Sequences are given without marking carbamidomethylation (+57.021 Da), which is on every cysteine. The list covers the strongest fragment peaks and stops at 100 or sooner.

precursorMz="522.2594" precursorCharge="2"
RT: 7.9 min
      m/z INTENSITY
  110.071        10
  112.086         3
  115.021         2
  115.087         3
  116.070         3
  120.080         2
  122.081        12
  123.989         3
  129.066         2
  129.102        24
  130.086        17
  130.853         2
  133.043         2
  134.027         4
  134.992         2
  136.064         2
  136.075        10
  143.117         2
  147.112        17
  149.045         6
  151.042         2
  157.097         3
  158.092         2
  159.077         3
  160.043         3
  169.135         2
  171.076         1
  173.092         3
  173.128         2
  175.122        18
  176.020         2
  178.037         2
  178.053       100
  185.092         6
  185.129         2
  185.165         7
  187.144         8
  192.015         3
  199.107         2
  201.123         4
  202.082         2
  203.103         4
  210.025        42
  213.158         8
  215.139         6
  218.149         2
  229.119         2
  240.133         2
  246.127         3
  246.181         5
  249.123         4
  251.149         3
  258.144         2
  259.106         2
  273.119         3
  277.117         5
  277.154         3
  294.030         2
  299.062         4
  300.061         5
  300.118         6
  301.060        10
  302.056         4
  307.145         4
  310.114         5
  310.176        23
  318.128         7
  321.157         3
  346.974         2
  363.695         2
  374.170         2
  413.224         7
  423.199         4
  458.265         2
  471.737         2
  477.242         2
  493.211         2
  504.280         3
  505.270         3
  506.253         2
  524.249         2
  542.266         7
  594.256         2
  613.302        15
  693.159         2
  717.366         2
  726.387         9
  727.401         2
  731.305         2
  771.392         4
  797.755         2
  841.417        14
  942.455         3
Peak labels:
- 175.122: y1+ +R
- 413.224: y3+ +HT
- 542.266: y4+ +E
- 613.302: y5+ +A
- 726.387: y6+ +L
- 363.695: y6++
- 841.417: y7+ +D
- 942.455: y8+ +T
- 471.737: y8++
- 203.103: b2+ +TT
- 318.128: b3+ +D
- 158.092: y1-NH3+
- 524.249: y4-H2O+
- 185.092: b2-H2O+
- 300.118: b3-H2O+
- 110.071: immonium H
- 112.086: immonium R-NH3
First choice: TTDLAEHTR (0.99)
Mods: none
Theoretical neutral mass: 1042.5043 Da
Explained intensity: 21%
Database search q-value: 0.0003
Measured neutral mass: 1042.504 Da
Order not fixed by the main ion series: H7-T8

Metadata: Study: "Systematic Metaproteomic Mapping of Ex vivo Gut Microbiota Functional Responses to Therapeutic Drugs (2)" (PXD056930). Sample conditions: organism: human gut metagenome; material: feces (ex vivo cultured gut microbiota). Proteins were proteolysed with trypsin. Instrument: Orbitrap Exploris 480, HCD.